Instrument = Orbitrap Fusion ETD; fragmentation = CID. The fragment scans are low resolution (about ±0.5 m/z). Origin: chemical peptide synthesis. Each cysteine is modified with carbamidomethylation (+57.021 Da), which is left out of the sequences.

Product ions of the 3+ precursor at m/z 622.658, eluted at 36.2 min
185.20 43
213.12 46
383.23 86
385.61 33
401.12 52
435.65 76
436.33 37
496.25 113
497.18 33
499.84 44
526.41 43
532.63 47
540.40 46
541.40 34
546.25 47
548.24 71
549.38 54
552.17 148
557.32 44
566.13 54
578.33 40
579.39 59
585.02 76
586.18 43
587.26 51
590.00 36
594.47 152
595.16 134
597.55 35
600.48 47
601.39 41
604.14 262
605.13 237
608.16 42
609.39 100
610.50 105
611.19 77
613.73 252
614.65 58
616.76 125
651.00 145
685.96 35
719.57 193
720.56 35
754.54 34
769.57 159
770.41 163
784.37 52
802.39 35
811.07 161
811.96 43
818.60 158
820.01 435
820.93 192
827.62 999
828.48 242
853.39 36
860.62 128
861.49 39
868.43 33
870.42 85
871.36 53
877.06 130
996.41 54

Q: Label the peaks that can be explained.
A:
185.20 a2
213.12 b2
383.23 y3
496.25 y4
497.18 y4 M+1
548.24 b5-H2O
552.17 y14 3+
609.39 y5
616.76 prec-H2O 3+
651.00 y11 2+
685.96 b12 2+
719.57 y12 2+
811.07 b14 2+
818.60 y14-H2O 2+
827.62 y14 2+
860.62 b15 2+
870.42 y7
871.36 y7 M+1
877.06 y15 2+
996.41 b9

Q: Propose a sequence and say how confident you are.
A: LVDTHGPFETCLLHVK [firm]